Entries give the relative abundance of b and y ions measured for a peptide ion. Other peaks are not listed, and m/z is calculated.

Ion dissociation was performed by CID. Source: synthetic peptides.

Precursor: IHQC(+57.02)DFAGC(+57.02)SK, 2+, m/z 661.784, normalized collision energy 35
234.145(140) y2
251.150(440) b2
379.209(160) b3
394.175(30) y3
451.197(120) y4
522.234(80) y5
536.713(40) y9 2+
539.240(40) b4
588.732(10) b10 2+
605.242(999) y10 2+
654.266(140) b5
669.302(150) y6
784.329(100) y7
801.335(50) b6
872.372(90) b7
929.393(30) b8
944.360(390) y8
1072.419(839) y9
1089.424(50) b9
1176.456(30) b10

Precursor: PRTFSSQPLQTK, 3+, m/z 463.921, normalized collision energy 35
248.160(20) y2
293.682(280) y5 2+
295.158(20) b5 2+
338.674(50) b6 2+
357.711(30) y6 2+
376.219(40) y3
401.227(20) y7 2+
402.704(809) b7 2+
489.303(30) y4
502.277(30) b4
507.772(10) b9 2+
568.801(10) y10 2+
571.801(20) b10 2+
586.356(999) y5
589.309(80) b5
622.325(20) b11 2+
676.341(50) b6
714.414(20) y6
804.400(120) b7

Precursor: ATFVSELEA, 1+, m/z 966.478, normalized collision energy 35
419.229(40) b4
461.224(10) y4
506.261(20) b5
548.256(80) y5
635.304(160) b6
647.325(50) y6
748.388(500) b7
794.393(40) y7
877.430(999) b8

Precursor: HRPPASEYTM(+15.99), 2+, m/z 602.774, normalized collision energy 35
267.101(736) y2
294.167(841) b2
430.164(53) y3
469.728(263) b8 2+
520.251(894) b9 2+
559.207(158) y4
646.239(53) y5
775.385(263) b7
911.382(999) y8
938.448(789) b8
1039.496(210) b9
1067.483(158) y9